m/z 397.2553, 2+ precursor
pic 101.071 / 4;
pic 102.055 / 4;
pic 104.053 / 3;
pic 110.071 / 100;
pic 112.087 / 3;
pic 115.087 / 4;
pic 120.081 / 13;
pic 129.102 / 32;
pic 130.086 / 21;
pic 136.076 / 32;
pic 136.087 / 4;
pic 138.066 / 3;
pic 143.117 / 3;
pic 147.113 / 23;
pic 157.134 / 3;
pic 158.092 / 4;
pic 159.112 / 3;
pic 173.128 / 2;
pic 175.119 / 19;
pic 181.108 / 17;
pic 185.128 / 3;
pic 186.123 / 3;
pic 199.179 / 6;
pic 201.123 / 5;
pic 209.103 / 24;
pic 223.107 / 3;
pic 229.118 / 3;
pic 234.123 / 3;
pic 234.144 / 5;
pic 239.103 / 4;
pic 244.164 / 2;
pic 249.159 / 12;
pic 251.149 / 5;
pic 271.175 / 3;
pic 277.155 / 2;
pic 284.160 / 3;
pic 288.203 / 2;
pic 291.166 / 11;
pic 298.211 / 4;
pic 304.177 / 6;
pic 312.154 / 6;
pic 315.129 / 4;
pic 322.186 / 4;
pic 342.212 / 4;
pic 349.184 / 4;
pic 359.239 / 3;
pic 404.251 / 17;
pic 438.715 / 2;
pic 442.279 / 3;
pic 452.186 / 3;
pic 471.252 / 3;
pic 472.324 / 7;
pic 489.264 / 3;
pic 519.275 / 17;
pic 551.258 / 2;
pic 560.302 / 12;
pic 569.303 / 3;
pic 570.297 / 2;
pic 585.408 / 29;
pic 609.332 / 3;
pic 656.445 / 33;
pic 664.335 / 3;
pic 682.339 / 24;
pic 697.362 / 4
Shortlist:
  HALLALR | 99%
Modified residues: none; Formula: C36H64N12O8; Theoretical neutral mass: 792.4970 Da; Matched intensity: 45%; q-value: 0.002; Order not shown by the fragments: none
Peaks accounted for: 110.07 imm H, 656.45 y6, 585.41 y5, 209.10 b2, 175.12 y1, 181.11 a2, 472.32 y4, 304.18 b3-H2O, 158.09 y1-NH3, 322.19 b3, 342.21 y3-NH3, 298.21 ALL internal, 271.18 y2-NH3, 157.13 AL-CO internal, 185.13 AL internal, 359.24 y3, 112.09 imm R-NH3, 288.20 y2

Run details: The sample comes from Halichondria panicea. Conditions of this sample: material: dissociated sponge cells. Enzyme: trypsin. How were the spectra acquired? On Q Exactive Plus, using HCD.